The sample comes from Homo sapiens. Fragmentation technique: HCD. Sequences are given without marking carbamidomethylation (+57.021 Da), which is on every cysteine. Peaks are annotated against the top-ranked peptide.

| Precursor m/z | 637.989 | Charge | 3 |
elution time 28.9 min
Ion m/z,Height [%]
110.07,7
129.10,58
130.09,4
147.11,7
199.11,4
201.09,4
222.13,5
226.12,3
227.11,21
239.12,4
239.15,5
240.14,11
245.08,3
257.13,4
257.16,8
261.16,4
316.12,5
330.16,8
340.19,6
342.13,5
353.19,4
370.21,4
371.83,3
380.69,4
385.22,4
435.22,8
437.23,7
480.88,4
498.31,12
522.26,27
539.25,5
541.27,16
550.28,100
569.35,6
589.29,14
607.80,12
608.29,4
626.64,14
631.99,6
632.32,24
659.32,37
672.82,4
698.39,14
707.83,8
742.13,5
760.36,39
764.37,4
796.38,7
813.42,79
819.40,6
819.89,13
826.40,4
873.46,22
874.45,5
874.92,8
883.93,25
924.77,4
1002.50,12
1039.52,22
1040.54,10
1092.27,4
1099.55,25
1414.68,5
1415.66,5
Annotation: y1 (147.11), y2 (261.16), y4 (435.22), y5 (522.26), y6 (659.32), y6++ (330.16), y7 (760.36), y7++ (380.69), y8 (873.46), y8++ (437.23), y9 (1002.50), y10 (1099.55), y10++ (550.28), y11++ (607.80), y13 (1414.68), y13++ (707.83), y14++ (764.37), b2 (257.16), b3 (385.22), b4 (498.31), b5 (569.35), b6 (698.39), b7 (813.42), b9 (1039.52), b15++ (826.40), y1-H2O (129.10), y1-NH3 (130.09), y10-H2O++ (541.27), y15-H2O++ (819.40), y15-NH3++ (819.89), y16-NH3++ (883.93), b2-H2O (239.15), b2-NH3 (240.14), b7-NH3 (796.38), b16-NH3++ (874.92), parent-H2O+++ (631.99), parent-NH3+++ (632.32), PE-CO internal (199.11), AE internal (201.09), PE internal (227.11), TH internal (239.12), ED internal (245.08), QQ internal (257.13), AED internal (316.12), PEL internal (340.19), EDP internal (342.13), QQI internal (370.21), imm. H (110.07)
Best candidate: KQQIAEDPELTHSSSNK
Confidence: confident, 99%
Modifications: none; Elemental formula: C79H130N24O31; Theoretical neutral mass: 1910.9334 Da; Bonds covered: 14 of 16; Taxon: Homo sapiens; Measured neutral mass: 1910.945 Da; Order not fixed by the main ion series: K1-Q2